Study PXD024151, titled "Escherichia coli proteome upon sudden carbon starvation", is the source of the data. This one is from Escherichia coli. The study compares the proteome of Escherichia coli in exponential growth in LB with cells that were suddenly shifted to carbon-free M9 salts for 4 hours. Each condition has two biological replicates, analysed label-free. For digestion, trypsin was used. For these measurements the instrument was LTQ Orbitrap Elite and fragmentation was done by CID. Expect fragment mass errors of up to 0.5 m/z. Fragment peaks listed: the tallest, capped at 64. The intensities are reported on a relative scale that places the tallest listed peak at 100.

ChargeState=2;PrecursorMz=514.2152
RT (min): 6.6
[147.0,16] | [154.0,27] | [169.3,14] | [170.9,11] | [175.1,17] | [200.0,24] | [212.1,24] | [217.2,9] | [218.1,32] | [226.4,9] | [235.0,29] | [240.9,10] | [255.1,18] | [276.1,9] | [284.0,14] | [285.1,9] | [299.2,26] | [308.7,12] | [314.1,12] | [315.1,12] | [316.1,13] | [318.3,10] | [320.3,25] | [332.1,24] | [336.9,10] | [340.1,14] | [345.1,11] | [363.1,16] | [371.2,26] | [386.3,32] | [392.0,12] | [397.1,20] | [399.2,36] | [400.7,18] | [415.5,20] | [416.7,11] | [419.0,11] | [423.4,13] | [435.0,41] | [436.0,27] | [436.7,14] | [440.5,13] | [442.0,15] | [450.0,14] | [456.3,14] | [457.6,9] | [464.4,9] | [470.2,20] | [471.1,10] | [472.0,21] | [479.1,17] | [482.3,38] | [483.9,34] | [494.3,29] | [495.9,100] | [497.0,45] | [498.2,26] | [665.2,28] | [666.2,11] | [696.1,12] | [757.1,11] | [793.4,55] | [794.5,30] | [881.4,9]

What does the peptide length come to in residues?
Peptide length = 9 residues.

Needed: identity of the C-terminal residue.
Lysine, i.e. K.

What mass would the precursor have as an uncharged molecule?
1026.416 Da. Working: subtract the proton mass 1.00728 from the m/z, then multiply by 2.

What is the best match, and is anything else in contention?
SM(ox)QGM(ox)ENAK 99%

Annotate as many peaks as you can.
147.0 [y1], 218.1 [y2], 235.0 [b2], 332.1 [y3], 345.1 [b3-H2O], 363.1 [b3], 397.1 [y7^2], 665.2 [y6], 666.2 [y6+i], 696.1 [b6], 793.4 [y7], 794.5 [y7+i]

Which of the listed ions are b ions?
b2, b3 and b6.

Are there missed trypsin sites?
Zero.

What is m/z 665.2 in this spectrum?
That's y6 at m/z 665.2, in other words the last 6 residues (GMENAK), charge 1+.

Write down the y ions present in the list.
y1, y2, y3, y6 and y7.